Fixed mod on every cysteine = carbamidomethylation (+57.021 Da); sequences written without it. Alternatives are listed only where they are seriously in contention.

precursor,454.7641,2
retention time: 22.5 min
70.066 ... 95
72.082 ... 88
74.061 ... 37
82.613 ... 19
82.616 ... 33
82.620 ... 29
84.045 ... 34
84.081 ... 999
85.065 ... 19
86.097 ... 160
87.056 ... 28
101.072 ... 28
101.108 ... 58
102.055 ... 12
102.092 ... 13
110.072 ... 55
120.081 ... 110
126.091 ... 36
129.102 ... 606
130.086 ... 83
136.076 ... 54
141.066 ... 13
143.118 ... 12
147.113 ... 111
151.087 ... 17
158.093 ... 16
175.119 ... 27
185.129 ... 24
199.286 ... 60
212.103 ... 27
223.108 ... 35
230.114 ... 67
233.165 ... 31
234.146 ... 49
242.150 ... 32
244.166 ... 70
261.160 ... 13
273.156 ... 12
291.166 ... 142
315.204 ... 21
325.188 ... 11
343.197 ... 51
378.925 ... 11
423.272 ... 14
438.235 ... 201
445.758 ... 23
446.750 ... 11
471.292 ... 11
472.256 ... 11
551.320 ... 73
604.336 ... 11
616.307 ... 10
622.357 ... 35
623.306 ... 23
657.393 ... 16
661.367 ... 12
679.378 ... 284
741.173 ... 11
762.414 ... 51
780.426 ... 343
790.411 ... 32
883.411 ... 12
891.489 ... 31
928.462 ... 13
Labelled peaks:
y1: 147.113
y2: 234.146
y3: 291.166
y4: 438.235
y5: 551.320
y6: 622.357
y7: 679.378
y8: 780.426
b5: 471.292
b8: 762.414
y1-H2O: 129.102
y1-NH3: 130.086
y3-H2O: 273.156
y7-H2O: 661.367
a1: 101.108
parent-H2O^2: 445.758
int(TGA-H2O): 212.103
int(TGA): 230.114
int(GAL): 242.150
int(TGAL): 343.197
imm. T: 74.061
imm. K-NH3: 84.081
imm. L/I: 86.097
imm. F: 120.081
Top candidate: KTGALFGSK
Certainty: 0.99
Modified residues: none
Chemical formula: C41H69N11O12
Theoretical neutral mass: 907.5127 Da
Precursor error: +1.0 ppm
Intensity explained: 76%
Cleavages seen: 8 of 8
Source protein: Uncharacterized protein (FUT82_04350, A0A0B7GTC2)
Position in protein: 60-68
Order taken from the database: none

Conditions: Sample conditions: organism: Treponema phagedenis; material: cell pellet. The peptides result from digestion with trypsin. Instrument of acquisition: Q Exactive.